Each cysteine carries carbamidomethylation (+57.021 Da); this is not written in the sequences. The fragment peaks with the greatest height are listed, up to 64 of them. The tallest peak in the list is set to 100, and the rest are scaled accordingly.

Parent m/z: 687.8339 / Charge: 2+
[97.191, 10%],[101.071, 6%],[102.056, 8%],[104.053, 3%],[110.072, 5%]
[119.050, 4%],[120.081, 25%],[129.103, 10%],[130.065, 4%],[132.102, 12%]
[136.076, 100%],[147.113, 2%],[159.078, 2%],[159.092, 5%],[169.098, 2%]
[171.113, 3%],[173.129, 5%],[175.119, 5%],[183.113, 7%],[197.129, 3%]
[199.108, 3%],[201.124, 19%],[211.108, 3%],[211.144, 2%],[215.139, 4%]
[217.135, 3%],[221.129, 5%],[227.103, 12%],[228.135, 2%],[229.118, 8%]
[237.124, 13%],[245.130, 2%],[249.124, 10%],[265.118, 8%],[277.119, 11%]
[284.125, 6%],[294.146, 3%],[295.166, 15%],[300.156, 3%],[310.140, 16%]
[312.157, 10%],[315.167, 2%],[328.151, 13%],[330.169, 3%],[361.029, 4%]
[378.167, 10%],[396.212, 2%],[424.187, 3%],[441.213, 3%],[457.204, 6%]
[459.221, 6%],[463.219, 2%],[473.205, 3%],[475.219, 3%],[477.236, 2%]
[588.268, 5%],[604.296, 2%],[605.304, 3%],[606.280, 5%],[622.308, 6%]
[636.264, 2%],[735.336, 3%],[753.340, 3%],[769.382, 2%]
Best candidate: EVTFEFPETYL, probability 99%
Chemical formula: C66H91N11O21
Calculated mass: 1373.6391 Da
Precursor error: +10.3 ppm
Share of listed intensity explained: 74%
Backbone bonds with an ion: 8 of 10
Measured neutral mass: 1373.653 Da
Explained peaks:
136.076,Imm-Y
120.081,Imm-F
201.124,a2
310.140,int PET-H2O
295.166,y2
328.151,int PET
237.124,int TY-CO
227.103,int PE
132.102,y1
277.119,int FE
378.167,int TFE
249.124,int TF
312.157,b3-H2O
229.118,b2
265.118,int TY
102.056,a1
622.308,y5
459.221,b4-H2O
221.129,int TF-CO
588.268,b5-H2O
606.280,b5
735.336,b6-H2O
753.340,b6
199.108,int PE-CO
211.108,b2-H2O
475.219,int FPET
330.169,b3
424.187,int FEF
217.135,int FP-CO
477.236,b4
769.382,y6
604.296,y5-H2O
396.212,y3
245.130,int FP

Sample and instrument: Proteolytic enzyme: trypsin. What were the spectra measured on? Q Exactive HF.